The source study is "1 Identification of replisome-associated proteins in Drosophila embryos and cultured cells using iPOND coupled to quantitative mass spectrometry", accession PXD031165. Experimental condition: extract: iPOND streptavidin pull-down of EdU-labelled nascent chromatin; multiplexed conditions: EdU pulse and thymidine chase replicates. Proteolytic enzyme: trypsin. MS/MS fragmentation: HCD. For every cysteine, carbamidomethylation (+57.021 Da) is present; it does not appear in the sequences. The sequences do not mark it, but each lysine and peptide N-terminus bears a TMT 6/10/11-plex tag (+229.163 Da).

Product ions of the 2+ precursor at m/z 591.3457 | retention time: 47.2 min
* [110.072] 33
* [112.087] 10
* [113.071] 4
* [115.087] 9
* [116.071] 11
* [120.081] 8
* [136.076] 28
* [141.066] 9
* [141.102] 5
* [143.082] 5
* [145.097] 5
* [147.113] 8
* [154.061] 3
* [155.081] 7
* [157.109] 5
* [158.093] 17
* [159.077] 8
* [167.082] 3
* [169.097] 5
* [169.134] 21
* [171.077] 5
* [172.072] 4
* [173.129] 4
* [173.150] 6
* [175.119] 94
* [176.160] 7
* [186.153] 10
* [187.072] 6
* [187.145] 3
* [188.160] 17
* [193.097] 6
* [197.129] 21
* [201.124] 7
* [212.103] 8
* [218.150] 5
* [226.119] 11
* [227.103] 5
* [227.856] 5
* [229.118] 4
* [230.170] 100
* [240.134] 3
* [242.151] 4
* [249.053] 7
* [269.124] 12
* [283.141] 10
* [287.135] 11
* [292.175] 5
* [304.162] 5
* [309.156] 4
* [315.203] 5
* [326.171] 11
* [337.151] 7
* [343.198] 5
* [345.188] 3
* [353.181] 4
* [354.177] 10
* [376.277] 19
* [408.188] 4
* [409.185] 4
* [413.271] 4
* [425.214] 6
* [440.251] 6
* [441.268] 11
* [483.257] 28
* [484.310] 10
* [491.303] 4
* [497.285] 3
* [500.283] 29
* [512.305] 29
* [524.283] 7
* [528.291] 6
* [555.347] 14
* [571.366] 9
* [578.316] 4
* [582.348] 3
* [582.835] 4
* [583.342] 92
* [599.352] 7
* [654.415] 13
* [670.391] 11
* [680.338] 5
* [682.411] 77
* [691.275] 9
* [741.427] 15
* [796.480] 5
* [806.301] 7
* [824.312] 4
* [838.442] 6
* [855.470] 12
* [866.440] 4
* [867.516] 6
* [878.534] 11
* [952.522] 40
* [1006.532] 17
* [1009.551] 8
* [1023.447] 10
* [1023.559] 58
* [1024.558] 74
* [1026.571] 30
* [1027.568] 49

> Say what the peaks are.
- immonium R-NH3, 112.087
- y1-H2O, 157.109
- y1-NH3, 158.093
- y1, 175.119
- whole tag, 230.170
- int AAV, 242.151
- y2-NH3, 287.135
- y2, 304.162
- int PVE, 326.171
- a2, 413.271
- b2, 441.268
- y4-NH3, 483.257
- a3, 484.310
- y4, 500.283
- b3, 512.305
- a4, 555.347
- prec-H2O^2, 582.348
- prec-NH3^2, 582.835
- b4, 583.342
- y5, 599.352
- a5, 654.415
- y6, 670.391
- b5, 682.411
- y7, 741.427
- y8-NH3, 838.442
- y8, 855.470
- b7, 878.534

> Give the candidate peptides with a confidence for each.
PNAAVPVER
Confidence: 99%
Also possible: none

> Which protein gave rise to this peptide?
Adenylate kinase 2 (Ak2, Q9U915), residues 3 to 11.

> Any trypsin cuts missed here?
It has none.